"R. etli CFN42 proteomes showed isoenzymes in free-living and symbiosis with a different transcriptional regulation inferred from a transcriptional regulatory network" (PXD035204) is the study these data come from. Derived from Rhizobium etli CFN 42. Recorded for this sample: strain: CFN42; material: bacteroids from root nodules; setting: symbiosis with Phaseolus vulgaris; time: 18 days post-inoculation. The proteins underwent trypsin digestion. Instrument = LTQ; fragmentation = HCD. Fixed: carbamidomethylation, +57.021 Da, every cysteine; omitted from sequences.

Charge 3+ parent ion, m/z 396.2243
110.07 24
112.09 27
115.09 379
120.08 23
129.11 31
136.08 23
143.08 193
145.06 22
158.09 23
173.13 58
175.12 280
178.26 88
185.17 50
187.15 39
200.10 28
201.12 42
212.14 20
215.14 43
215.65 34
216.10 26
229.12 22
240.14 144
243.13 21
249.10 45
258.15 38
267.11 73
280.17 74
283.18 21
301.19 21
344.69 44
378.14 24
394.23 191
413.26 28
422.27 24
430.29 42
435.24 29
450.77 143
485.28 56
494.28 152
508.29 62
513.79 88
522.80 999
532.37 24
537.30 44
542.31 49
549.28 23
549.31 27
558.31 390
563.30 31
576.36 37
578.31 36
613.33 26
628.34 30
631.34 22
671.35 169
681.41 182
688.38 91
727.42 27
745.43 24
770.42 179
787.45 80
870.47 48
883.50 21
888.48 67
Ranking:
1. AAGSIVEEVRR [99%]
PTMs: none; Molecular formula: C49H87N17O17; Monoisotopic mass: 1185.6466 Da; Precursor error: +3.8 ppm; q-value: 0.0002; From protein: K(+)-insensitive pyrophosphate-energized proton pump (rrpP, Q2KA06); Species: Rhizobium etli; Order not fixed by the main ion series: V9-R10
Peak labels:
112.09	Imm-R-NH3
115.09	a2
143.08	b2
145.06	internal-GS
158.09	y1-NH3
173.13	internal-SI-CO
175.12	y1
200.10	b3
201.12	internal-SI
215.65	y3++
216.10	internal-AGS
229.12	internal-VE
240.14	internal-GSI-H2O
258.15	internal-GSI
280.17	y4++
344.69	y5++
394.23	y6++
413.26	y3-NH3
430.29	y3
450.77	y7++
485.28	y8-H2O++
494.28	y8++
513.79	y9-H2O++
522.80	y9++
542.31	y4-NH3
549.31	y10-H2O++
558.31	y10++
671.35	y5-NH3
688.38	y5
770.42	y6-NH3
787.45	y6
883.50	y7-NH3